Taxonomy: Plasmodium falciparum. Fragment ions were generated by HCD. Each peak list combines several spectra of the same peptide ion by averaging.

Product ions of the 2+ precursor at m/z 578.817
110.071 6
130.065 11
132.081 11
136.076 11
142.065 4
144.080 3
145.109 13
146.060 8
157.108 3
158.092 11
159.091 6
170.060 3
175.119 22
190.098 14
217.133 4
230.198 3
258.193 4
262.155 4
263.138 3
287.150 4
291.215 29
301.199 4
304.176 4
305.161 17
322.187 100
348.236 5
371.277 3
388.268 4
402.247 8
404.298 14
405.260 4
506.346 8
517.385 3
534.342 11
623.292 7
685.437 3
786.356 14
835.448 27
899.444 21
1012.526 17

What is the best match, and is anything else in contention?
- [+144.1021]-LLYWDFR	99%

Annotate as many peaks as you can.
y2+: 322.187
b5+: 835.448
y1+: 175.119
y6+: 899.444
y2-NH3+: 305.161
y5+: 786.356
whole tag: 145.109
Imm-Y: 136.076
b3+: 534.342
y1-NH3+: 158.092
a3+: 506.346
y4+: 623.292
Imm-W: 159.091
y2-H2O+: 304.176
b1+: 258.193
b2+: 371.277
a1+: 230.198
y1-H2O+: 157.108